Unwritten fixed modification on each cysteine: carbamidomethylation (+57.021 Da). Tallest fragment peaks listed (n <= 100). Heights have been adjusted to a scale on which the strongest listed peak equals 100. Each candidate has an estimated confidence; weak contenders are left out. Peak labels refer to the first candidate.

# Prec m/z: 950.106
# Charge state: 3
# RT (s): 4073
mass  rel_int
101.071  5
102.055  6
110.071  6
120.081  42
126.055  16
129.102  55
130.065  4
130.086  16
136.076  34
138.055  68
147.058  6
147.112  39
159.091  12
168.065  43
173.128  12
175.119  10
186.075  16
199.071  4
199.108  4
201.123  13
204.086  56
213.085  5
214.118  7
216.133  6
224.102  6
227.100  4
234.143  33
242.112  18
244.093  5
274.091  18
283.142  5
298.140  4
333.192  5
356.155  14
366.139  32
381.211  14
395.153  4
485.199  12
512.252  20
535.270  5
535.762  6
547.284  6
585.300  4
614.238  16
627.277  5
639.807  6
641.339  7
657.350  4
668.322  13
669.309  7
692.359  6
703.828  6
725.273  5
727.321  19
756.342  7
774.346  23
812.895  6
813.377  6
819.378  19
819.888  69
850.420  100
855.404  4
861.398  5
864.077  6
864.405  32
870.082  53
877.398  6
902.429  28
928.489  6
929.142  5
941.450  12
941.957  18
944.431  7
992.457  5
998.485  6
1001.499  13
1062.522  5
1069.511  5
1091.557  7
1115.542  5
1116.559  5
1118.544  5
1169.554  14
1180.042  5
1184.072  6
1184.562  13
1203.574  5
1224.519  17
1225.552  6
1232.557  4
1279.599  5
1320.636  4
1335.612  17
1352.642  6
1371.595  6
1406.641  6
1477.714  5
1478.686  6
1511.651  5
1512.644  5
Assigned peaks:
y1 147.112
y2 234.143
y3 381.211
y4 512.252
y5 627.277
y6 774.346
y7 902.429
y8 1001.499
y9 1115.542
y10²⁺ 639.807
y11 1335.612
y11²⁺ 668.322
y12 1406.641
y12²⁺ 703.828
y13 1477.714
y14²⁺ 812.895
y15²⁺ 877.398
y16²⁺ 941.450
y18²⁺ 1062.522
y20²⁺ 1184.072
y23³⁺ 870.082
b4 395.153
b7 725.273
b11 1224.519
b12 1371.595
y1-H2O 129.102
y1-NH3 130.086
y2-H2O 216.133
y6-H2O 756.342
y19-NH3²⁺ 1118.544
b22-H2O²⁺ 1225.552
a2 213.085
parent-NH3³⁺ 944.431
internal-PGS-H2O 224.102
internal-PGS 242.112
internal-PGSN 356.155
internal-PGSNE 485.199
internal-PGSNEE 614.238
imm. Q 101.071
imm. E 102.055
imm. F 120.081
imm. Y 136.076
y16²⁺ 13C 941.957
First choice: [Gln->pyro-Glu]-QEPGSNEEIKEFAAGYNVKFDMFSK
How sure: confident, 99%
PTMs: cyclisation to pyroglutamate on the N-terminus
Elemental formula: C128H186N30O42S
Monoisotopic mass: 2847.3062 Da
Share of listed intensity explained: 45%
Protein's organism: Homo sapiens
Neutral mass: 2847.296 Da
Order not fixed by the main ion series: Q1-E2, P3-G4, N6-E7, E8-I9

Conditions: This sample is of Homo sapiens origin. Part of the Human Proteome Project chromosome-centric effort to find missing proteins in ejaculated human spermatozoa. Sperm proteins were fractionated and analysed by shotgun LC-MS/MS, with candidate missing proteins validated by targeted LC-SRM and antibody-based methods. Sample details: material: ejaculated spermatozoa. Digestion: trypsin. How were the ions fragmented? By HCD.